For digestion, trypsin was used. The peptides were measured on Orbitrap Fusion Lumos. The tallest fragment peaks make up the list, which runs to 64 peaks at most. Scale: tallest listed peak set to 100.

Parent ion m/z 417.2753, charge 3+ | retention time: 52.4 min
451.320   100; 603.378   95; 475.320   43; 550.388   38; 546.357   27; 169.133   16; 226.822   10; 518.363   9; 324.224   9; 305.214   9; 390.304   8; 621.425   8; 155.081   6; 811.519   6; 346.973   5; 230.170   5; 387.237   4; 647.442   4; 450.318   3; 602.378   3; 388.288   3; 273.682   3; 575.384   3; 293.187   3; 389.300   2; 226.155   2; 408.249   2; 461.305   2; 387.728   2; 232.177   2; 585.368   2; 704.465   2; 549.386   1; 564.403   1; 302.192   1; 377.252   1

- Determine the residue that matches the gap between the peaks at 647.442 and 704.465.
  Peak-to-peak difference 57.023; matches glycine (G), residue mass 57.021.

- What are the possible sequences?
  (+304.21)-IGAGPVK(+304.21) (99%)

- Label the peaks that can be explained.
  155.081 internal-GP, 305.214 tag ion, 324.224 y3^2+, 390.304 a1, 408.249 y6-NH3^2+, 451.320 y1, 475.320 b2, 518.363 a3, 546.357 b3, 550.388 y2, 575.384 a4, 585.368 b4-H2O, 603.378 b4, 647.442 y3, 704.465 y4

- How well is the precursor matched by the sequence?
  Error -0.8 ppm vs. calculated m/z 417.2756.

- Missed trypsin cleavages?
  No.

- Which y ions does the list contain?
  y1, y2, y3 and y4.

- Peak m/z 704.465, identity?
  m/z 704.465 = y4; the last 4 residues (GPVK), charge 1+.